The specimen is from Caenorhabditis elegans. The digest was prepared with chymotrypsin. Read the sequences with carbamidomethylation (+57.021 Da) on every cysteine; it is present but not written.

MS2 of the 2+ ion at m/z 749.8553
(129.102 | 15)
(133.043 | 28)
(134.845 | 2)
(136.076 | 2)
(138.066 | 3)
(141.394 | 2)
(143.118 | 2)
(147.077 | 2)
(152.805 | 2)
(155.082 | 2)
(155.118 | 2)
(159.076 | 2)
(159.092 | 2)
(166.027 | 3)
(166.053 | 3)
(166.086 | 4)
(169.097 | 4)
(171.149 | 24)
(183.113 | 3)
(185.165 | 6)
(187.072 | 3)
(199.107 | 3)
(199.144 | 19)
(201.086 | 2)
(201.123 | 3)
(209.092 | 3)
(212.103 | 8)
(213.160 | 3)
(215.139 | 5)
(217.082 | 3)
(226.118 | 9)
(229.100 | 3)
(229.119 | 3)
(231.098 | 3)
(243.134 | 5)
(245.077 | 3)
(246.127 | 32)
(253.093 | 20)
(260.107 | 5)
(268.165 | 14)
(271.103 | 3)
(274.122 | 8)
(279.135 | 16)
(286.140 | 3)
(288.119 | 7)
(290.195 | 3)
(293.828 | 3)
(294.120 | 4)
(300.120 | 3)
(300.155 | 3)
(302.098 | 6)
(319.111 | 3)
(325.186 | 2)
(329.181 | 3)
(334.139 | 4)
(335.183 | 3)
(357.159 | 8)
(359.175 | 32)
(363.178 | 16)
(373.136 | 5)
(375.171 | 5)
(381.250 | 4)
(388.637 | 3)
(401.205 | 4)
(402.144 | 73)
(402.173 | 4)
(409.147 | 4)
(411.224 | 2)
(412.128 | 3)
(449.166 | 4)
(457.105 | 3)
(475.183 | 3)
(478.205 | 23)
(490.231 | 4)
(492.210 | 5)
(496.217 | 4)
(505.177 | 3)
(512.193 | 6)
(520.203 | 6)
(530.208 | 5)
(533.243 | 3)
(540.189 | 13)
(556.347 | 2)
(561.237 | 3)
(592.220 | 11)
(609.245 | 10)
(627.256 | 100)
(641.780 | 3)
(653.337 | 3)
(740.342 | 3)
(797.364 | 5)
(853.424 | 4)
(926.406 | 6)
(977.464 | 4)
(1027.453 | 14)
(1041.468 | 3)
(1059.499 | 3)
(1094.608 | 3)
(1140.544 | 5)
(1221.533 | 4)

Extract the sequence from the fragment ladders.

A neutral mass of 1497.696 Da follows from the precursor at m/z 749.8553 with charge 2+.

y ions in order from the C-terminus, measured from water plus a proton (19.018):
y 402.144: +383.126 = an open gap
y 530.208: +128.064 = Q
y 627.256: +97.048 = P
y 740.342: +113.086 = L/I
y 797.364: +57.022 = G
y 926.406: +129.042 = E
y 1027.453: +101.047 = T
y 1140.544: +113.091 = L/I
How far from the last y ion to MH+? 358.16 = an open gap

b-ion ladder, read starting at the N-terminus, from a single proton (1.007):
b2 199.144: +198.137 = a gap consistent with V + V
b3 359.175: +160.031 = C(+57.02)

From these steps alone: (198.137 Da)CLTEGLPQ(383.126 Da). I and L are not distinguished.

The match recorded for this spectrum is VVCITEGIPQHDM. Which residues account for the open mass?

The gap of 198.137 is VV, calculated 198.137.
The gap of 383.126 is HDM, calculated 383.126.
Its calculated mass is 1497.696 Da, and the precursor gives 1497.696.

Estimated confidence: firm, 99%
Annotation:
y3 402.144
y4 530.208
y5 627.256
y6 740.342
y7 797.364
y8 926.406
y9 1027.453
y10 1140.544
b2 199.144
b3 359.175
y4-H2O 512.193
y5-H2O 609.245
y11-H2O²⁺ 641.780
a2 171.149
int. GIP 268.165
int. TEG 288.119
int. EGI 300.155
int. CIT-H2O 357.159
int. PQH 363.178
int. CIT 375.171
int. ITEG 401.205
int. PQHD 478.205
imm C(cam) 133.043